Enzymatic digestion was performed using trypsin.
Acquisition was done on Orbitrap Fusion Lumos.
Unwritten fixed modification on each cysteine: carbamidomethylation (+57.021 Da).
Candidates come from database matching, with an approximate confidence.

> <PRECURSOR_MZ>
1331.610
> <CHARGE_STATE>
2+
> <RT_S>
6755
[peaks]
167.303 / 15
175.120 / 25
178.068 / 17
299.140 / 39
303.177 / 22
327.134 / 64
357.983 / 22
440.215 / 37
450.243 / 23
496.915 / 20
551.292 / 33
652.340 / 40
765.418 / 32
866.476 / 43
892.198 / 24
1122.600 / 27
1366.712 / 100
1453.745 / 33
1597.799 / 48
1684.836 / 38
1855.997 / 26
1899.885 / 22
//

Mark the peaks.
175.120	y_1 +R
303.177	y_2 +Q
450.243	y_3 +F
551.292	y_4 +T
652.340	y_5 +T
765.418	y_6 +L
866.476	y_7 +T
1122.600	y_9 +QQ
1366.712	y_11 +PF
1453.745	y_12 +S
1597.799	y_14 +GS
1684.836	y_15 +S
1899.885	y_17 +SQ
327.134	b_2 +YY
440.215	b_3 +L
299.140	a_2

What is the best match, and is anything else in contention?
* YYLYCSQSGSSPFQQTLTTFQR (secure, 99%)

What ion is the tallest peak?
m/z 1366.712 represents y_11, namely the last 11 residues (PFQQTLTTFQR), charge 1+.

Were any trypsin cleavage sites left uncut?
No site was missed.

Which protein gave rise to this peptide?
Protein tweety homolog 2 (TTYH2, Q9BSA4), residues 296 to 317.

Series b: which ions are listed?
b2 and b3.